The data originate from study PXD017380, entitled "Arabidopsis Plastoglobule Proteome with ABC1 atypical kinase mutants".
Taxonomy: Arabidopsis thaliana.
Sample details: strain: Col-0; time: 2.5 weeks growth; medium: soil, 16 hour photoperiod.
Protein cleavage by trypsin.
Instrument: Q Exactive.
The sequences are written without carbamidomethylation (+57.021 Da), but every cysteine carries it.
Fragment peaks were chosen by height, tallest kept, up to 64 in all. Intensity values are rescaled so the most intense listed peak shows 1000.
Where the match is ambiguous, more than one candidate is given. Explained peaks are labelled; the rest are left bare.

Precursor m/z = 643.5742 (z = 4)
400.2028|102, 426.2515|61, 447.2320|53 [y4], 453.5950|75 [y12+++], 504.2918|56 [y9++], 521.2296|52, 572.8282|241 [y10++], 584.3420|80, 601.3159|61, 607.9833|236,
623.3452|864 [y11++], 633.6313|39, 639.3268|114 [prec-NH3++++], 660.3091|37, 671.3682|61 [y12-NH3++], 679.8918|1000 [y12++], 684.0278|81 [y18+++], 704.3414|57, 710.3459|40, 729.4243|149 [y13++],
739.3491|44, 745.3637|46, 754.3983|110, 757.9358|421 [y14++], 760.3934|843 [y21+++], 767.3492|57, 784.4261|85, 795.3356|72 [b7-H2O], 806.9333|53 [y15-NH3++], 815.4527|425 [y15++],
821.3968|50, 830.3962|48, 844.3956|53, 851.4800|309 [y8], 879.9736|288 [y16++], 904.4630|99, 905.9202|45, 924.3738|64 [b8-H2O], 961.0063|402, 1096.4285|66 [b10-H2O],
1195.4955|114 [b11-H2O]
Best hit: EYGGDKYEN(deam)GVITHRPPPIQSGR
Match probability: 0.99
Modified residues: deamidation on N9; Molecular formula: C112H171N33O37; Precursor mass error: +6.3 ppm; Explained intensity: 75%; Cleavages seen: 12 of 22; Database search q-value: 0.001